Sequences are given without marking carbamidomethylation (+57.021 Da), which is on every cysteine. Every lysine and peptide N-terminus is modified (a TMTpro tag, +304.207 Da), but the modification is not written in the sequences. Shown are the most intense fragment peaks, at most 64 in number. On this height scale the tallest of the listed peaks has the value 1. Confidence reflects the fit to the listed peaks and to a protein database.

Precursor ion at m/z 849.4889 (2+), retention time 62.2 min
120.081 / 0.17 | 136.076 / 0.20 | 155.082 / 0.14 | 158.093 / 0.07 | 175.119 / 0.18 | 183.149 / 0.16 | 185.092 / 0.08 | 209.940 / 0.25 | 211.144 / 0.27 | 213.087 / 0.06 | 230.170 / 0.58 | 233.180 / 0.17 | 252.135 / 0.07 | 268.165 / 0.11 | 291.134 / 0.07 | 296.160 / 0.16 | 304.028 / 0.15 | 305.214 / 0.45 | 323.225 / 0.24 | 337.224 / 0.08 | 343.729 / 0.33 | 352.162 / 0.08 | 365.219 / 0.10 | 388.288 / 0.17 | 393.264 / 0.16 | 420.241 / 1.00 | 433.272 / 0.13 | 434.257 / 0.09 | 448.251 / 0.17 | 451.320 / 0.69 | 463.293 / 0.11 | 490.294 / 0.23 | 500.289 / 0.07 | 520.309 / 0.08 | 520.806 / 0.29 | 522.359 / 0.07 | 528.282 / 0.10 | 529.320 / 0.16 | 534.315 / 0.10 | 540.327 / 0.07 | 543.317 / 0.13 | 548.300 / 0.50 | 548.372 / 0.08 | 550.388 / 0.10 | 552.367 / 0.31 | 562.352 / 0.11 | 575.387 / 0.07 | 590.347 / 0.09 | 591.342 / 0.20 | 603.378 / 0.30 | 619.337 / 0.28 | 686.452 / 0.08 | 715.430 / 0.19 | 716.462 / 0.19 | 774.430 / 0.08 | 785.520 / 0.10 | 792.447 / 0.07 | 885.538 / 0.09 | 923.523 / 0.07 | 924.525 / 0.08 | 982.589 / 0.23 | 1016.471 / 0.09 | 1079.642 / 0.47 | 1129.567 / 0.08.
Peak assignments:
451.320  y1 +K
552.367  y2 +T
715.430  y3 +Y
885.538  y5 +GL
982.589  y6 +P
1079.642  y7 +P
540.327  y7^2+
420.241  b1 +N[Deamidated]
548.300  b2 +Q
619.337  b3 +A
520.309  a2
591.342  a3
252.135  int PPG
268.165  int PGL
365.219  int PPGL
528.282  int PPGLY
136.076  Y immonium
305.214  intact tag
Best match: N[Deamidated]QAPPGLYTK, probability 99%
Mods: deamidation on N1; Monoisotopic mass: 1696.9645 Da; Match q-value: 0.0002; Source protein: Argininosuccinate synthase (Ass1, P09034); Residues: 200-209; Neutral mass: 1696.963 Da; Order not shown by the fragments: G6-L7

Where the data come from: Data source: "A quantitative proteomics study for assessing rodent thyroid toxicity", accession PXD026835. The sample was prepared from Rattus norvegicus. Experimental condition: strain: Wistar (RjHan:WI), male; material: liver; fraction: 2. Peptides were produced with trypsin as the protease. Recorded with HCD fragmentation (instrument: Q Exactive HF).